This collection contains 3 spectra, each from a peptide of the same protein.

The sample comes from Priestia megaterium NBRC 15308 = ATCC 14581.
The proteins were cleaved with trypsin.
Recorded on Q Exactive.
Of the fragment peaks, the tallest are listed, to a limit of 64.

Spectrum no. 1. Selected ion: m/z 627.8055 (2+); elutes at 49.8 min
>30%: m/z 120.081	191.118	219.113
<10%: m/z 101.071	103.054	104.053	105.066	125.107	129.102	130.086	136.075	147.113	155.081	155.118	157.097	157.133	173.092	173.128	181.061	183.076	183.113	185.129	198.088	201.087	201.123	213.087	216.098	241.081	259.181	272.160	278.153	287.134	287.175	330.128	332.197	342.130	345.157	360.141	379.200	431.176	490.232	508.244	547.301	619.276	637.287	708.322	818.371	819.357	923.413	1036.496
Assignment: FALSQAEETMK [firm, 99%]
Marked peaks: 147.113 is y1, 278.153 is y2, 379.200 is y3, 508.244 is y4, 637.287 is y5, 708.322 is y6, 923.413 is y8, 1036.496 is y9, 219.113 is b2, 332.197 is b3, 129.102 is y1-18, 130.086 is y1-17, 490.232 is y4-18, 619.276 is y5-18, 818.371 is y7-18, 819.357 is y7-17, 191.118 is a2, 157.133 is int(AL-28), 173.092 is int(AE-28), 173.128 is int(LS-28), 183.076 is int(AE-18), 183.113 is int(LS-18), 185.129 is int(AL), 198.088 is int(SQ-18), 201.087 is int(AE), 201.123 is int(LS), 216.098 is int(SQ), 272.160 is int(ALS), 287.134 is int(SQA), 330.128 is int(AEE), 342.130 is int(EET-18), 360.141 is int(EET), 431.176 is int(AEET), 101.071 is imm(Q), 104.053 is imm(M), 120.081 is imm(F)

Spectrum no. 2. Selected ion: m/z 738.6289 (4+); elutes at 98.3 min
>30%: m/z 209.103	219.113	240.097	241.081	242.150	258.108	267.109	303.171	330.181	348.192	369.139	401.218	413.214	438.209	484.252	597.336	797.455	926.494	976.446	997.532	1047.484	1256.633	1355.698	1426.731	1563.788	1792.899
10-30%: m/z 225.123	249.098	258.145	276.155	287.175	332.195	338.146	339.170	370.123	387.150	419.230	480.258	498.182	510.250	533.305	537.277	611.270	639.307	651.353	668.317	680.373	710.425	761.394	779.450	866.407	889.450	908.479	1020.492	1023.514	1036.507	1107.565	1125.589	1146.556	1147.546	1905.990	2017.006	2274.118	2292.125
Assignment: SLFALQEEQLGTAHAVMQAESLLAHEK [firm, 99%]
Marked peaks: 276.155 is y2, 413.214 is y3, 484.252 is y4, 597.336 is y5, 710.425 is y6, 797.455 is y7, 926.494 is y8, 997.532 is y9, 1125.589 is y10, 1256.633 is y11, 1355.698 is y12, 1426.731 is y13, 1563.788 is y14, 1792.899 is y17, 1905.990 is y18, 2292.125 is y21, 348.192 is b3, 419.230 is b4, 258.145 is y2-18, 908.479 is y8-18, 2017.006 is y19-17, 2274.118 is y21-18, 330.181 is b3-18, 401.218 is b4-18, 209.103 is int(AH), 219.113 is int(FA), 240.097 is int(QE-18), 242.150 is int(LQ), 249.098 is int(HE-18), 258.108 is int(QE), 267.109 is int(HE), 332.195 is int(LFA), 338.146 is int(AHE), 369.139 is int(QEE-18), 387.150 is int(QEE)

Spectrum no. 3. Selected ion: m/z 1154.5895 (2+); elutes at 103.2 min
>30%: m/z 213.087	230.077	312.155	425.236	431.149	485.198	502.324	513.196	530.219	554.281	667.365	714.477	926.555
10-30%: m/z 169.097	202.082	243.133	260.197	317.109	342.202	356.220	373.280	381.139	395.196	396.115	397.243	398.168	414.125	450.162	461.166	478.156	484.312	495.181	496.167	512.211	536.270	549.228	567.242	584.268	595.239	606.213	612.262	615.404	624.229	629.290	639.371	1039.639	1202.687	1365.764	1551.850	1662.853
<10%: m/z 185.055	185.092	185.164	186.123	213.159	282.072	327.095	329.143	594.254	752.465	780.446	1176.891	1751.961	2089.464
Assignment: VSNDNVQGEYYLPDVIEILK [firm, 99%]
Marked peaks: 260.197 is y2, 373.280 is y3, 502.324 is y4, 615.404 is y5, 714.477 is y6, 926.555 is y8, 1039.639 is y9, 1202.687 is y10, 1365.764 is y11, 1551.850 is y13, 530.219 is b5, 629.290 is b6, 484.312 is y4-18, 1662.853 is y14-17, 169.097 is b2-18, 398.168 is b4-18, 512.211 is b5-18, 513.196 is b5-17, 612.262 is b6-17, 312.155 is int(PDV), 317.109 is int(SND), 329.143 is int(DNV), 342.202 is int(VIE), 356.220 is int(IEI), 425.236 is int(LPDV), 431.149 is int(SNDN), 554.281 is int(PDVIE), 667.365 is int(PDVIEI)

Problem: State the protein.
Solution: Bifunctional protein GlmU (glmU, A0A0B6AYL8).

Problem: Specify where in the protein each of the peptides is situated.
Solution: SLFALQEEQLGTAHAVMQAESLLAHEK (68-94), VSNDNVQGEYYLPDVIEILK (188-207), FALSQAEETMK (231-241).

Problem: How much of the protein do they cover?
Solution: 58 of 459 amino acid residues (13%).